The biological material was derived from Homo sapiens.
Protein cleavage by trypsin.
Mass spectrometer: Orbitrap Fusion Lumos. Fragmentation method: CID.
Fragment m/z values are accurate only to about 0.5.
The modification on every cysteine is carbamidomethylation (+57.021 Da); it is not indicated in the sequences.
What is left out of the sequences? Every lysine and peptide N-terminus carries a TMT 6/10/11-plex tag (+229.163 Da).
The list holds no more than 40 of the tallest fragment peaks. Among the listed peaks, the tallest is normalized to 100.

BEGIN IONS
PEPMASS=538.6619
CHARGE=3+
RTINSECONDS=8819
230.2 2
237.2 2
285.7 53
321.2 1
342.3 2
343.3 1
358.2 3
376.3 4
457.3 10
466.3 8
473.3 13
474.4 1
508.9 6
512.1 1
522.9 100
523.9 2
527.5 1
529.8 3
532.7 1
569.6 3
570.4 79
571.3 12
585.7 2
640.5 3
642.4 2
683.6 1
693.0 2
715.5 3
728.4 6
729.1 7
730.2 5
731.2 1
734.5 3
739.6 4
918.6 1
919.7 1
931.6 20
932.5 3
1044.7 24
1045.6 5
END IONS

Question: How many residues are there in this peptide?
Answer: Number of residues: 10.

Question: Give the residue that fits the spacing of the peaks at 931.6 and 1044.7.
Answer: Peak-to-peak difference 113.1; matches leucine or isoleucine (L/I), residue mass 113.1.

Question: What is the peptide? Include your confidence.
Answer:
- LCLVSEIPPK, confident

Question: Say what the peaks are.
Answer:
ion	m/z
y1	376.3
y2	473.3
y3	570.4
y3^2	285.7
b4	715.5
b6	931.6
b6^2	466.3
b7	1044.7
b7^2	522.9
b6-H2O^2	457.3
y2 13C	474.4
b6 13C	932.5
b7 13C	1045.6